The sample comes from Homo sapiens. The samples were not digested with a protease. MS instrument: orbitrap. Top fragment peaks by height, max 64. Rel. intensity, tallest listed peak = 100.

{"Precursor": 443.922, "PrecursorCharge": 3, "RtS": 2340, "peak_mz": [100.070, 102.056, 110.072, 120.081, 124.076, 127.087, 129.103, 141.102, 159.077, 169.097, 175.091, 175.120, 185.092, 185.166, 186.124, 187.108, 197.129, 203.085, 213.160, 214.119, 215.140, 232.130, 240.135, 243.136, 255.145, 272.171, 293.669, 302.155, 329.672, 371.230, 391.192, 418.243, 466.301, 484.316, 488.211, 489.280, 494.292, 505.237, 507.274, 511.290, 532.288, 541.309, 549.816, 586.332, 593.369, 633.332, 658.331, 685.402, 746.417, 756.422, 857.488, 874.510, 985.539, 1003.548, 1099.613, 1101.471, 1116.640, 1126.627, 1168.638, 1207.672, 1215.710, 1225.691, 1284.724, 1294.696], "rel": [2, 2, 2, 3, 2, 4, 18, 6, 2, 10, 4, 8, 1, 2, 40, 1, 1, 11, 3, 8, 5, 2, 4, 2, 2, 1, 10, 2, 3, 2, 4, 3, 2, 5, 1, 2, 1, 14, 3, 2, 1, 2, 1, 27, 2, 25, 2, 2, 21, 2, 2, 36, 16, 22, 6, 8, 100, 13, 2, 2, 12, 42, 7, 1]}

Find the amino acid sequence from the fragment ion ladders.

The 3+ precursor ion, m/z 443.922, has neutral mass 1328.744 Da.

y fragments, read from the C-terminus, starting with one water and one proton (19.018):
y1 175.120: +156.102 = R
y3 391.192: +216.072 = a gap, perhaps D + T, or E + S
y4 505.237: +114.045 = N
y5 633.332: +128.095 = K
y6 746.417: +113.085 = L/I
y7 874.510: +128.093 = K
y8 1003.548: +129.038 = E
y9 1116.640: +113.092 = L/I
y10 1215.710: +99.070 = V
Interval from the last y ion to the full peptide (MH+): 114.04 = N

Result: NVLEKLKN(216.072 Da)R, incomplete where a mass is shown. Mass does not tell L from I, so L stands for either.

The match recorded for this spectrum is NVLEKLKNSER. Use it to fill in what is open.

The gap of 216.072 is SE, calculated 216.075.
Whole peptide: calculated 1328.741 Da, measured 1328.744.

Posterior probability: 0.99
Identified fragments: 1116.64 y9 | 186.12 a2 | 874.51 y7 | 633.33 y5 | 1003.55 y8 | 746.42 y6 | 985.54 y8-H2O | 505.24 y4 | 1215.71 y10 | 175.12 y1 | 214.12 b2 | 1099.61 y9-NH3 | 215.14 internal-LE-CO | 484.32 internal-LEKL | 391.19 y3 | 213.16 internal-VL | 243.14 internal-LE | 185.17 internal-VL-CO | 371.23 internal-LEK | 857.49 y7-NH3 | 102.06 E immonium | 488.21 y4-NH3 | 549.82 y9-H2O++